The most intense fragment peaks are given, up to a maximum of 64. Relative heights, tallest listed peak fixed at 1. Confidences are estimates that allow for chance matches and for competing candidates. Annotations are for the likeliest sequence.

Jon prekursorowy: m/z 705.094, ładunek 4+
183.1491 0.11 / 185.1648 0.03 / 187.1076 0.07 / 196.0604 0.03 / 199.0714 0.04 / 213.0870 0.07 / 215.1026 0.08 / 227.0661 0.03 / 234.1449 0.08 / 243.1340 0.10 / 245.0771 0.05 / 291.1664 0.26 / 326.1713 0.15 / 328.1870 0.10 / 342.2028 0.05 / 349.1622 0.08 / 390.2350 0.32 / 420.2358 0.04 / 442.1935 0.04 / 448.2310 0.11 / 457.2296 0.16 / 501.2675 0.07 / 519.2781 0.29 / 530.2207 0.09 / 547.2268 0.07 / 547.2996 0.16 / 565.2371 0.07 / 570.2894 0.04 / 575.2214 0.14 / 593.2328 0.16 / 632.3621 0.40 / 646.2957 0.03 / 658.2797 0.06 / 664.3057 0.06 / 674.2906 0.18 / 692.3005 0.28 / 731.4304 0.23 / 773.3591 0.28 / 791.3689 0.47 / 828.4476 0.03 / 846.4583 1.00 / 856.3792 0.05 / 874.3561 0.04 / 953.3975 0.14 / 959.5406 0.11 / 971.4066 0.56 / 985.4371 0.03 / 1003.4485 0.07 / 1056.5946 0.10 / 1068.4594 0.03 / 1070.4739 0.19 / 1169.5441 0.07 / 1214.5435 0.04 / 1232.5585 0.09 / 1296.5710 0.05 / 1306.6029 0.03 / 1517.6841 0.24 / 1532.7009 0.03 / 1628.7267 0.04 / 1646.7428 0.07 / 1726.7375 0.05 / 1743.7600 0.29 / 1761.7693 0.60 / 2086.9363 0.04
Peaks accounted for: y4-NH3²⁺ at 187.1076, internal DP at 213.0870, internal DV at 215.1026, b2-H2O at 227.0661, y2 at 234.1449, internal IE at 243.1340, b2 at 245.0771, y3 at 291.1664, internal DPI at 326.1713, internal IDV at 328.1870, internal VIE at 342.2028, internal PNH at 349.1622, y4 at 390.2350, internal PDTGA at 442.1935, internal PNHV at 448.2310, internal DVIE at 457.2296, y5-H2O at 501.2675, y5 at 519.2781, internal PNHVV at 547.2996, a5 at 565.2371, internal PDTGAK at 570.2894, b5-H2O at 575.2214, b5 at 593.2328, y6 at 632.3621, a6 at 664.3057, b6-H2O at 674.2906, b6 at 692.3005, y7 at 731.4304, b7-H2O at 773.3591, b7 at 791.3689, y8-H2O at 828.4476, y8 at 846.4583, y9 at 959.5406, b9-H2O at 985.4371, b9 at 1003.4485, y10 at 1056.5946, b12 at 1232.5585, b15 at 1532.7009, b16-H2O at 1628.7267, b16 at 1646.7428, b17-H2O at 1743.7600, b17 at 1761.7693, b20 at 2086.9363
Assignment: EDPNHVVPDTGAKGDNDPIDVIEVGSK, high, 99%
Formula: C119H189N33O46
Calculated mass: 2816.3464 Da
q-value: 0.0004
Order not shown by the fragments: E1-D2, P3-H5, P8-D9, T10-A12, K13-D15, S26-K27

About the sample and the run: Species sampled: Caenorhabditis elegans. Experimental condition: strain: syp-4::ha(ie29); gfp::cosa-1(meIs8); genotype: HA-tagged SYP-4, GFP-tagged COSA-1; material: meiotic nuclei from germline; time: young adult (48 hours after L1); medium: peptone-enriched nematode growth medium with E. coli OP50; treatment: bait: anti-HA antibody (SYP-4::HA); extract: anti-HA immunoprecipitation, in-gel digestion. Protease: chymotrypsin.